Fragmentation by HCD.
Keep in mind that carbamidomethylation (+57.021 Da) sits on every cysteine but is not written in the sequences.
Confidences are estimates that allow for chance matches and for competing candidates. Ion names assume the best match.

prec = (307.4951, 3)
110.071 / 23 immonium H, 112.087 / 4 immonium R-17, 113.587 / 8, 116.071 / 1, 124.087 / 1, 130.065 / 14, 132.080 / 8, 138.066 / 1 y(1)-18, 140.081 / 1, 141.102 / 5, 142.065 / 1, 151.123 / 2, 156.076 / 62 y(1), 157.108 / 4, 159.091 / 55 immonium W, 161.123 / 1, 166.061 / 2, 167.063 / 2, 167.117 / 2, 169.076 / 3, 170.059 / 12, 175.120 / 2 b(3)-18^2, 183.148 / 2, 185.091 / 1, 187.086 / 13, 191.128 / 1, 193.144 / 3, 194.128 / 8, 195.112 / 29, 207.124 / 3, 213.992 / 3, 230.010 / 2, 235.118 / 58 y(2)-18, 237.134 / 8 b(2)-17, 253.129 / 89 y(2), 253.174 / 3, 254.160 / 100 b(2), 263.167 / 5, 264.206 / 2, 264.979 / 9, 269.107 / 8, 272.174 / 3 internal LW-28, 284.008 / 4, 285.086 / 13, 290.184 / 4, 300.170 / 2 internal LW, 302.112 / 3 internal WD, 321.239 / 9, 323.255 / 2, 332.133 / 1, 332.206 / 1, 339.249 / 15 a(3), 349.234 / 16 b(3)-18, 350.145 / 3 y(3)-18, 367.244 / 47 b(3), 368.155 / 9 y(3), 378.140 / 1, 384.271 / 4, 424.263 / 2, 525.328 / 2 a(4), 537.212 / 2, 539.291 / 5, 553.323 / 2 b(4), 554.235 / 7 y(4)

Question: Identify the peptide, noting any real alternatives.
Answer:
- RPLWDPH [near certain, 98%]

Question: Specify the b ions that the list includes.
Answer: b2, b3 and b4.

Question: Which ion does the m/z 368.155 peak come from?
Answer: The ion observed at m/z 368.155 is y(3). It represents the last 3 residues (DPH), charge 1+.

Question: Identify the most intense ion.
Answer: The peak at m/z 254.160 is b(2): the first 2 residues (RP), charge 1+.

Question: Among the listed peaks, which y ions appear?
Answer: y1, y2, y3 and y4.